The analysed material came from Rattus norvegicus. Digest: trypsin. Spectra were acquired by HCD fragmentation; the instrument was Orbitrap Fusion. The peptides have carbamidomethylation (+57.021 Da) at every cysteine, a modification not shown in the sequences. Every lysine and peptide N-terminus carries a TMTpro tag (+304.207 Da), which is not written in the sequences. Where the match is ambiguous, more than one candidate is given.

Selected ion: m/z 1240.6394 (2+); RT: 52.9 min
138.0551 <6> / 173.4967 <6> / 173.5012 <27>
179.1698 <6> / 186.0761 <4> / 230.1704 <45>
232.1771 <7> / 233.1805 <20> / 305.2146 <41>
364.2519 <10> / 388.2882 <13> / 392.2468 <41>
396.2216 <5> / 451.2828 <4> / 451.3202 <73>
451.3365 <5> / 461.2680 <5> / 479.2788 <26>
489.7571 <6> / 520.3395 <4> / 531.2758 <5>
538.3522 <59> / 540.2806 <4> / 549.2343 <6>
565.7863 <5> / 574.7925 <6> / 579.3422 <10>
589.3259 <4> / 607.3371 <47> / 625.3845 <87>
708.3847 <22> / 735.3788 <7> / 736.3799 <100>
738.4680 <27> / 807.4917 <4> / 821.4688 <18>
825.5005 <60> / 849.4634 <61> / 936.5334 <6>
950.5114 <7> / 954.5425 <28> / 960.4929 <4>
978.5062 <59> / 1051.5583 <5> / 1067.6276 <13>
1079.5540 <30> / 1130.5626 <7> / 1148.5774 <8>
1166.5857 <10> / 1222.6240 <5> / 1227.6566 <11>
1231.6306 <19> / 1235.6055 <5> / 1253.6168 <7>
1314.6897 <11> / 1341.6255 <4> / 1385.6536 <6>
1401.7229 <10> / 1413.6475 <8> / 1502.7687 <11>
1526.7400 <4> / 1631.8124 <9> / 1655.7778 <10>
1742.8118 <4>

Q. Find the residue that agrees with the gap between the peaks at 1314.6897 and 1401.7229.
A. Gap 87.0332: serine (S), residue mass 87.0320.

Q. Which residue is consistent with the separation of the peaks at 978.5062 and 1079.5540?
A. A difference of 101.0478 is observed; it matches threonine (T), residue mass 101.0477.

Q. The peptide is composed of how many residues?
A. Residue count: 17.

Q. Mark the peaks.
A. 305.2146: tag ion; 364.2519: a1; 392.2468: b1; 451.2828: a2; 451.3202: y1; 461.2680: b2-H2O; 479.2788: b2; 520.3395: y2-H2O; 538.3522: y2; 579.3422: a3; 589.3259: b3-H2O; 607.3371: b3; 625.3845: y3; 708.3847: a4; 736.3799: b4; 738.4680: y4; 807.4917: y5-H2O; 821.4688: a5; 825.5005: y5; 849.4634: b5; 936.5334: y6-H2O; 950.5114: a6; 954.5425: y6; 960.4929: b6-H2O; 978.5062: b6; 1051.5583: a7; 1067.6276: y7; 1079.5540: b7; 1148.5774: b8-H2O; 1166.5857: b8; 1227.6566: y8; 1231.6306: prec-H2O^2; 1235.6055: b9-H2O; 1253.6168: b9; 1314.6897: y9; 1385.6536: a10; 1401.7229: y10; 1413.6475: b10; 1502.7687: y11; 1526.7400: b11; 1631.8124: y12; 1655.7778: b12; 1742.8118: b13

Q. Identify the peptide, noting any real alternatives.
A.
#1 SSQEIETSSCLESLSSK	0.99